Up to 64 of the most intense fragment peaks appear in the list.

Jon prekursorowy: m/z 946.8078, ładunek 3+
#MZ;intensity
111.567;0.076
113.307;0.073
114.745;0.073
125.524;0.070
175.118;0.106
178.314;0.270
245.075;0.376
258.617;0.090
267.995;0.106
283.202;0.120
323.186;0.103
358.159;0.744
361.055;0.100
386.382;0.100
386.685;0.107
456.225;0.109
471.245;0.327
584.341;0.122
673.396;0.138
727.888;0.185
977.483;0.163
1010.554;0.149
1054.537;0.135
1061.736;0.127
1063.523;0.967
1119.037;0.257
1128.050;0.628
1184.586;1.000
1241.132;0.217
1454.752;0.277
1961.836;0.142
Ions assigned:
m/z 1184.59: y23++
m/z 1063.52: y21++
m/z 358.16: b3+
m/z 1128.05: y22++
m/z 245.08: b2+
m/z 471.25: b4+
m/z 1454.75: y14+
m/z 1119.04: y22-H2O++
m/z 1241.13: y24++
m/z 727.89: y14++
m/z 1010.55: y9+
m/z 673.40: y6+
m/z 1054.54: y21-H2O++
m/z 175.12: y1+
Peptide: DEIILEGN(deam)DVDAVSQSAASIHGQTLVR (prob. 0.85)
Modified residues: deamidation on N8
Calculated mass: 2837.4043 Da
Share of listed intensity explained: 74%
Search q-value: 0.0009
Neutral mass: 2837.402 Da
Order taken from the database: D1-E2, G7-V13, S14-A18, S19-H21, G22-V26

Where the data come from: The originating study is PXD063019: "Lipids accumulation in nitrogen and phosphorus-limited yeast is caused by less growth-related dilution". The study covers Yarrowia lipolytica and Rhodotorula toruloides. Digestion was done with trypsin. Frag. method: HCD.